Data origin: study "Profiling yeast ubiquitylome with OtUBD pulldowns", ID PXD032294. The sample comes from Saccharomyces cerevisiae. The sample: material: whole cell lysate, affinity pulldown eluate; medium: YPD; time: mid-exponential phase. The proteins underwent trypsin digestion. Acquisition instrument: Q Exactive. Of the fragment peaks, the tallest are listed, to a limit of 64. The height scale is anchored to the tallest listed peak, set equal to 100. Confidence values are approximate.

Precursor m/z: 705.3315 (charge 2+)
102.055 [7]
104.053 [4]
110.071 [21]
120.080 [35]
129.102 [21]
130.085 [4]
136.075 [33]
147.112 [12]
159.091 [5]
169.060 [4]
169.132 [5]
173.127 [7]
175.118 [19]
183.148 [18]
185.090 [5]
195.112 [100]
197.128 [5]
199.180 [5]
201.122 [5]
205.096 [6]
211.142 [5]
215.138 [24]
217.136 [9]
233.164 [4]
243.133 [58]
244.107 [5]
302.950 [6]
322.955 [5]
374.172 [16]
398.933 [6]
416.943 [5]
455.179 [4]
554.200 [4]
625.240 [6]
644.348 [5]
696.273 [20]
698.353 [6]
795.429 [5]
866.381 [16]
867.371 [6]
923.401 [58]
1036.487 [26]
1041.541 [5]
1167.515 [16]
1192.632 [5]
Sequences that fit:
#1 LEMLGGLAAC(+45.99)TER (99%)
Molecular formula: C57H100N16O19S3; Error: -2.0 ppm; Explained intensity: 43%; Cleavages seen: 8 of 12; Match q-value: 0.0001; Protein: Cytosolic neutral trehalase (NTH1, P32356); Residues: 598-610; Organism: Saccharomyces cerevisiae; Residues whose order the peaks leave open: L1-E2, G6-L7, C10-E12
Fragment assignments: 102.055 [Imm-E], 104.053 [Imm-M], 175.118 [y1], 215.138 [a2], 243.133 [b2], 374.172 [b3], 554.200 [y4], 625.240 [y5], 696.273 [y6], 866.381 [y8], 923.401 [y9], 1036.487 [y10], 1167.515 [y11]